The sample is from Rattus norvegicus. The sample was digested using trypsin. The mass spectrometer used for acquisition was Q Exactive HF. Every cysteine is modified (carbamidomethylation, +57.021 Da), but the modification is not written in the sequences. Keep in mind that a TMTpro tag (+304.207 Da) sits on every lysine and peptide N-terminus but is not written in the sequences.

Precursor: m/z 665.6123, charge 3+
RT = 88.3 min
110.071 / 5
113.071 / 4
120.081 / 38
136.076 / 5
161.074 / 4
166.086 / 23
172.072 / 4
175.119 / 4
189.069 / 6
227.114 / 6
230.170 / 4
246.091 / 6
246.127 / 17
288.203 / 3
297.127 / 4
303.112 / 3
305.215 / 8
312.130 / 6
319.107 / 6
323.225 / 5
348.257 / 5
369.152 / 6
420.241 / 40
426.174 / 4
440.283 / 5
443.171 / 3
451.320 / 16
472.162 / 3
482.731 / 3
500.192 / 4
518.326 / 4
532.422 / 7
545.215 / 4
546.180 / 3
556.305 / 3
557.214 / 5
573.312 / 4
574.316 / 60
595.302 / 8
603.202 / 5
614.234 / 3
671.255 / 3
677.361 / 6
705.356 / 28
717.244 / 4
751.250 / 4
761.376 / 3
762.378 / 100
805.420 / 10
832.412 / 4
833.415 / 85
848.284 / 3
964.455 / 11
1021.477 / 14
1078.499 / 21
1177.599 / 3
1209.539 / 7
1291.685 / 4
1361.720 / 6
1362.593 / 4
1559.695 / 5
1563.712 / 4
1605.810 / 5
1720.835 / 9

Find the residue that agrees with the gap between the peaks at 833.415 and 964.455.
It works out to 131.040, which fits methionine (M) (residue mass 131.040).

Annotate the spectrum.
[(166.086, "y1 +F"), (297.127, "y2 +M"), (420.241, "b1 +D"), (574.316, "b3 +PG"), (705.356, "b4 +M"), (762.378, "b5 +G"), (833.415, "b6 +A"), (964.455, "b7 +M"), (1021.477, "b8 +G"), (1078.499, "b9 +G"), (1209.539, "b10 +M"), (556.305, "b3-H2O"), (1362.593, "b13-H2O"), (677.361, "a4"), (805.420, "a6"), (161.074, "internal GM-CO"), (172.072, "internal GGG"), (189.069, "internal GM"), (246.091, "internal GMG"), (303.112, "internal GGMG"), (319.107, "internal GGGM(+15.99)"), (120.081, "imm(F)"), (305.215, "cleaved tag")]

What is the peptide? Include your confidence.
DPGMGAMGGMGGGM(+15.99)GGGMF 90%; alternatively DPGMGAMGGMGGGMGGGM(+15.99)F 5%
The site of the modification is ambiguous.

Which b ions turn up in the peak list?
b1, b3, b4, b5, b6, b7, b8, b9 and b10.

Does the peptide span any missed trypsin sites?
No site was missed.

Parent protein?
60 kDa heat shock protein, mitochondrial (Hspd1, P63039), residues 555 to 573.

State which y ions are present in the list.
y1 and y2.